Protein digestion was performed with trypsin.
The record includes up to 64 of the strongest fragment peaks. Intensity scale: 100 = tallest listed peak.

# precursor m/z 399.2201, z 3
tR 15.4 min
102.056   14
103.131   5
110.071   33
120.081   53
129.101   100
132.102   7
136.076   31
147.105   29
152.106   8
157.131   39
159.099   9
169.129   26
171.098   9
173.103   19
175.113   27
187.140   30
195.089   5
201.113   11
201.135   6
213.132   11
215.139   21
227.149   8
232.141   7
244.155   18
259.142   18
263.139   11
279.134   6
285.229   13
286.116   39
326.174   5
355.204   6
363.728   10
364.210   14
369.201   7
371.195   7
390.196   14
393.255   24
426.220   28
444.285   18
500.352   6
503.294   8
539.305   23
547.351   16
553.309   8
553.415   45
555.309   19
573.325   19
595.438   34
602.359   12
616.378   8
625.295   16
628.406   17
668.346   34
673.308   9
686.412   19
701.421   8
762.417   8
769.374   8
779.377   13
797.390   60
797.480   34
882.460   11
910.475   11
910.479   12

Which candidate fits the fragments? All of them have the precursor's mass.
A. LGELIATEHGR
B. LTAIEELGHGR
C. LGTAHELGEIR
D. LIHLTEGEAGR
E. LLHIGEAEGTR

Option B, LTAIEELGHGR.

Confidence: confident, 99%
Peak labels: 797.390 = y_7 | 668.346 = y_6 | 110.071 = immonium H | 426.220 = y_4 | 539.305 = y_5 | 215.139 = b_2 | 390.196 = y_7-H2O(2+) | 102.056 = immonium E | 779.377 = y_7-H2O | 910.475 = y_8 | 232.141 = y_2 | 369.201 = y_3